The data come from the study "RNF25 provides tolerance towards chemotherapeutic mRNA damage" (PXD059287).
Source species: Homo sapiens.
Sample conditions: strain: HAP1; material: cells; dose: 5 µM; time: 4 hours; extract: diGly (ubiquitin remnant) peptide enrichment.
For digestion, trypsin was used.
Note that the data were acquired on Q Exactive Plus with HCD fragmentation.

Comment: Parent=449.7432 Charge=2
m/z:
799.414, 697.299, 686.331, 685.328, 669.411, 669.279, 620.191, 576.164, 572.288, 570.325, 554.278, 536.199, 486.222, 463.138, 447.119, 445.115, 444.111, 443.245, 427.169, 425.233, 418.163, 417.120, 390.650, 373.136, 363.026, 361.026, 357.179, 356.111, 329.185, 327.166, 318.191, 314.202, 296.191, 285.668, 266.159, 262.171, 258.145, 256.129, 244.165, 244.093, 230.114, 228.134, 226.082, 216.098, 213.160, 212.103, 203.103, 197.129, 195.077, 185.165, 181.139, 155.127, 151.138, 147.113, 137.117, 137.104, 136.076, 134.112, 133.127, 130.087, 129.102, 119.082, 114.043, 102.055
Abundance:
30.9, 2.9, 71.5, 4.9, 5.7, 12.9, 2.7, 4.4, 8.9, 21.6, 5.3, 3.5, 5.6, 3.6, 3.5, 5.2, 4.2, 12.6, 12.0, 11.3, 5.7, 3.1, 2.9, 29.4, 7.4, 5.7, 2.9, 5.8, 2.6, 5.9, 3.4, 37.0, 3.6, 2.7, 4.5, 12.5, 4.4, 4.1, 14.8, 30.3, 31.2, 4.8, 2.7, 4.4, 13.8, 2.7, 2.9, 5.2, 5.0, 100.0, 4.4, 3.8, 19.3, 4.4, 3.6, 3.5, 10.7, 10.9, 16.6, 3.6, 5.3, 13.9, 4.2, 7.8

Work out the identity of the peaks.
  151.138 y1 +K[Label:2H(4)]
  314.202 y2 +Y
  443.245 y3 +E
  572.288 y4 +E
  686.331 y5 +N
  799.414 y6 +I
  213.160 b2 +VI
  133.127 y1-H2O
  134.112 y1-NH3
  296.191 y2-H2O
  425.233 y3-H2O
  554.278 y4-H2O
  185.165 a2
  216.098 NE-CO internal
  226.082 NE-H2O internal
  228.134 IN internal
  244.093 NE internal
  357.179 INE internal
  373.136 NEE internal
  486.222 INEE internal
  536.199 NEEY internal
  102.055 Imm-E
  136.076 Imm-Y

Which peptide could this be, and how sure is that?
  VINEEYK[Label:2H(4)], 0.99

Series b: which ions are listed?
b2.

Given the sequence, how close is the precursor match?
Theoretical m/z 449.7446; mass error -3.0 ppm.

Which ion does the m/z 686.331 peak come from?
The ion y5 accounts for m/z 686.331: the last 5 residues (NEEYK), charge 1+.